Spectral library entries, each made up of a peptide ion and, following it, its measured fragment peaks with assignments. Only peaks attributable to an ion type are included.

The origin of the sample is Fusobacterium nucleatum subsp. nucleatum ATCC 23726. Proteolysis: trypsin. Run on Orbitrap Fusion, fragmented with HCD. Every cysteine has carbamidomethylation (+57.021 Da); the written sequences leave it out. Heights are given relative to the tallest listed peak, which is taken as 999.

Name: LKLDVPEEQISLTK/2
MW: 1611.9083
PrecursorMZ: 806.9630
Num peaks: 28
147.113 143 y(1)
197.129 100 internal VP
201.123 106 internal IS
215.139 246 internal LT
227.103 106 internal PE
229.118 230 internal LD
242.187 287 b(2)
248.161 152 y(2)
328.187 202 internal LDV
337.260 96 b(3)-H2O
355.271 139 b(3)
356.146 196 internal PEE
357.214 149 internal KLD
371.193 92 internal EQI
448.278 187 y(4)
456.283 189 internal KLDV
470.298 144 b(4)
484.205 419 internal PEEQ
541.372 90 a(5)
561.361 102 y(5)
569.367 150 b(5)
597.289 218 internal PEEQI
684.322 124 internal PEEQIS
818.464 90 y(7)
1044.558 999 y(9)
1143.625 139 y(10)
1258.657 159 y(11)
1371.739 198 y(12)
How sure: 0.99

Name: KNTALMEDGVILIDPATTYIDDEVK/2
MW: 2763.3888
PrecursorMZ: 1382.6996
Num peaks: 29
216.098 135 internal NT
243.146 201 b(2)
246.182 164 y(2)
286.177 114 internal TAL
287.136 160 internal NTA
357.214 108 y(3)-H2O
360.105 118 internal DDE
415.231 105 b(4)
490.252 237 y(4)
500.320 122 a(5)
528.315 229 b(5)
534.257 120 internal PATTY
605.279 296 y(5)
659.356 182 b(6)
718.363 287 y(6)
788.399 144 b(7)
881.427 234 y(7)
903.427 283 b(8)
982.475 201 y(8)
1031.521 131 a(10)
1059.515 356 b(10)
1083.522 170 y(9)
1172.598 261 b(11)
1251.612 999 y(11)
1285.685 168 b(12)
1366.641 256 y(12)
1513.795 122 b(14)
1514.796 137 b(14) iso1
1592.808 125 y(14)
How sure: 0.99

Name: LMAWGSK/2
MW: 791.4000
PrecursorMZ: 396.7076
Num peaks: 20
86.097 999 imm(L/I)
104.053 109 imm(M)
129.102 453 y(1)-H2O
130.087 222 y(1)-NH3
147.113 357 y(1)
159.092 273 imm(W)
216.135 96 y(2)-H2O
217.137 364 a(2)
230.129 127 internal AW-CO
234.145 273 y(2)
244.109 62 internal WG
245.133 57 b(2)
258.124 178 internal AW
273.156 89 y(3)-H2O
291.167 577 y(3)
315.146 71 internal AWG
331.141 53 internal WGS
477.247 271 y(4)
548.284 221 y(5)
679.325 92 y(6)
How sure: 0.99

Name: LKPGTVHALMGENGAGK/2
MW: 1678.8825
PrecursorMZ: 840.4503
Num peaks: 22
147.113 129 y(1)
186.124 108 y(2)-H2O
204.135 367 y(2)
209.104 98 internal HA
238.119 135 internal PGT-H2O
256.130 245 internal PGT
275.172 125 y(3)
332.194 191 y(4)
355.198 133 internal PGTV
446.237 248 y(5)
492.258 312 internal PGTVH
542.765 166 y(11) 2+
563.295 270 internal PGTVHA
632.301 301 y(7)
710.856 167 y(15)-H2O 2+
711.354 177 y(15)-NH3 2+
719.861 999 y(15) 2+
763.342 281 y(8)
876.426 371 y(9)
947.463 526 y(10)
1084.522 517 y(11)
1438.712 280 y(15)
How sure: 0.99